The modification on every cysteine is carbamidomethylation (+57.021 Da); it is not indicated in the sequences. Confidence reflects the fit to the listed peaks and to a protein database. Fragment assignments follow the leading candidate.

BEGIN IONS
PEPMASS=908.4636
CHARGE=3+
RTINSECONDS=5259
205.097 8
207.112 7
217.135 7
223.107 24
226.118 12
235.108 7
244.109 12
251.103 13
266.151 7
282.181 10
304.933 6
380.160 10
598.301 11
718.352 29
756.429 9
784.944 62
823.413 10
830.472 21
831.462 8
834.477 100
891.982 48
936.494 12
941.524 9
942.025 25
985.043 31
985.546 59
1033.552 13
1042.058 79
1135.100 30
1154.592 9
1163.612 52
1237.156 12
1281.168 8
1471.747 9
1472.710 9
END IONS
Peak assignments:
mz,ion
830.472,y8
756.429,y14++
784.944,y15++ +G
834.477,y16++ +V
891.982,y17++ +D
941.524,y18++ +V
985.043,y19++ +S
1042.058,y20++ +N
1135.100,y21++ +W
1163.612,y22++ +G
1237.156,y23++ +F
251.103,b2 +YS
1033.552,y20-NH3++
380.160,b3-H2O
223.107,a2
205.097,int FG
207.112,int SF-CO
235.108,int SF
244.109,int GW
985.546,y19++ isotope
Best match: YSFGWNSVDVGPSRDIIGELVASVR
Certainty: 90%
Intensity explained: 78%; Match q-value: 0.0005; Species: Dreissena polymorpha; Order taken from the database: Y1-S2, P12-I17, G18-R25

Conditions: This sample is of Dreissena polymorpha origin. Cleaved with trypsin. Instrument | Q Exactive HF.